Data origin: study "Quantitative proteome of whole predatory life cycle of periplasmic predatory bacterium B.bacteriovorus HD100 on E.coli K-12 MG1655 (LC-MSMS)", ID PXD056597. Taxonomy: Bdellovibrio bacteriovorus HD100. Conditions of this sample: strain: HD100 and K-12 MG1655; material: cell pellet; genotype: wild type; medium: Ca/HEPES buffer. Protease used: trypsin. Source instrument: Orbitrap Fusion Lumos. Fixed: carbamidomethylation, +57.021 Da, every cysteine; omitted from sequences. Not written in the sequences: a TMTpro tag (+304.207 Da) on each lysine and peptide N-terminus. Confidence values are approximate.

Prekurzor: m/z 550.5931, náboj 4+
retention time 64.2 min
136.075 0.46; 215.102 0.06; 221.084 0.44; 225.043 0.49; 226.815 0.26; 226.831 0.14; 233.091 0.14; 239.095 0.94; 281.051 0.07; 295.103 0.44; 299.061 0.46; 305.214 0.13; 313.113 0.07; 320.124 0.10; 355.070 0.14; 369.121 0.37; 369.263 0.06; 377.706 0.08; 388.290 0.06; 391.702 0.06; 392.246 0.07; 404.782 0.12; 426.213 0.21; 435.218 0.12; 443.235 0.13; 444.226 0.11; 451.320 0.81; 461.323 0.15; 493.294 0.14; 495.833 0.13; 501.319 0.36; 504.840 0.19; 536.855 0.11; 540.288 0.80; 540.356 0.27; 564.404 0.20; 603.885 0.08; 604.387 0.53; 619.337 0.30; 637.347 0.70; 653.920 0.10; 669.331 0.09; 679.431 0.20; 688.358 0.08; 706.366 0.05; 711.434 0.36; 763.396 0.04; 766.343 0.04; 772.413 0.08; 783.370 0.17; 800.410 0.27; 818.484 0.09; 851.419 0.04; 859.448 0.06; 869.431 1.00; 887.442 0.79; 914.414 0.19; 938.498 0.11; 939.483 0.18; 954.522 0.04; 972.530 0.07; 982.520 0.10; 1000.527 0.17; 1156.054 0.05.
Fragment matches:
451.320  y1
564.404  y2
679.431  y3
369.263  b1²⁺
404.782  b2²⁺
461.323  b3²⁺
504.840  b4²⁺
540.356  b5²⁺
604.387  b6²⁺
653.920  b7²⁺
711.434  b8²⁺
818.484  b10²⁺
495.833  b4-H2O²⁺
305.214  whole tag
Peptide candidates:
1. KAISAQVDVDIK - very high
Modified residues: only the fixed ones | Elemental formula: C80[13C]21H174N18[15N]6O28 | Precursor error: -1.0 ppm | Share of listed intensity explained: 22% | Bonds covered: 11 of 11 | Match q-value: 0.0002 | Species: Bdellovibrio bacteriovorus